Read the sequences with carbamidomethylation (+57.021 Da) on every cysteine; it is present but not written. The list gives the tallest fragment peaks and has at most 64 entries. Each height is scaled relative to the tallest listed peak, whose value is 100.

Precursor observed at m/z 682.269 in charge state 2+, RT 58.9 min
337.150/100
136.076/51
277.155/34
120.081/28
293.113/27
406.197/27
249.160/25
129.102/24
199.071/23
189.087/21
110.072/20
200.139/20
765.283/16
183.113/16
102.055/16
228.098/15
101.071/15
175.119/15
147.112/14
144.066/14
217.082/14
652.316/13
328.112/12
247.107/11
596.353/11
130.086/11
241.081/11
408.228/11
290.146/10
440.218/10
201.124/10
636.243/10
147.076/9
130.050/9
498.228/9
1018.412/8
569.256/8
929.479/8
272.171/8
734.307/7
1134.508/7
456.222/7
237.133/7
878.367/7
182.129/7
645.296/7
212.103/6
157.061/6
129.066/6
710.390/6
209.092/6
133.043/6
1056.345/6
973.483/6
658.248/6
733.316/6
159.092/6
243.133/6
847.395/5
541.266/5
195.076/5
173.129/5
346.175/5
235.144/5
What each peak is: y1 +Q at 147.076, y4 +HVD at 498.228, y5 +F at 645.296, y8 +EED at 1018.412, b2 +DT at 217.082, y1-H2O at 129.066, y1-NH3 at 130.050, b2-H2O at 199.071, b3-H2O at 328.112, a2 at 189.087, immonium Q at 101.071, immonium E at 102.055, immonium H at 110.072, immonium F at 120.081
Best match: DTEEEDFHVDQ (90%)
Mods: none; Elemental formula: C56H78N14O26; Intensity explained: 23%; Neutral mass: 1362.523 Da; Order not fixed by the main ion series: D1-T2, E4-D6, H8-D10

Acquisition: Material from Homo sapiens was analysed. Sample conditions: material: wound fluid; clinical group: fingertip amputation wound; treatment: silicone finger cap. Cleaved with trypsin. The instrument in this experiment was Q Exactive HF.